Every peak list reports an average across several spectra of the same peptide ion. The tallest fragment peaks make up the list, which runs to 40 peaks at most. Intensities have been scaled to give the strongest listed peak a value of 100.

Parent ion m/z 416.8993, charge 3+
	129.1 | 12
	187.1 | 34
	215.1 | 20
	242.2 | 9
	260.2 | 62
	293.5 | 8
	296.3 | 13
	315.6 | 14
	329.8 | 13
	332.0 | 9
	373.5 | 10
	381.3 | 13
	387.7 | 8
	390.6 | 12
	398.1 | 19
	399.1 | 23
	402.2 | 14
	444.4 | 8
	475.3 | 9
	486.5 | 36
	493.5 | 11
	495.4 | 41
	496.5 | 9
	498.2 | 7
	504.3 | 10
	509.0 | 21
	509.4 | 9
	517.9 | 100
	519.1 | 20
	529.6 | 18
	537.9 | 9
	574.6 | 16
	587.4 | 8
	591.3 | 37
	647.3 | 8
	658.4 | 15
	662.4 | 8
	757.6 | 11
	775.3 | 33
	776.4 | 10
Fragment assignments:
y1-H2O: 129.1
a2: 187.1
b2: 215.1
y2-H2O: 242.2
y2: 260.2
y5++: 296.3
b6++: 329.8
y6++: 332.0
b7++: 373.5
b9-H2O++: 486.5
b9++: 495.4
y4: 504.3
y9++: 517.9
y10++: 574.6
b5: 587.4
y5: 591.3
b6: 658.4
y6: 662.4
Candidate: TLKPFASEDIK - 99%
Modified residues: none | Explained intensity: 60% | Source protein: Putative D-3-phosphoglycerate dehydrogenase (SPCC364.07, P87228) | Species: Schizosaccharomyces pombe | Order not shown by the fragments: K3-F5, E8-D9, I10-K11

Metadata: Sample source (organism): Schizosaccharomyces pombe. The method of fragmentation was CID. MS2 resolution: low (0.5 m/z tolerance).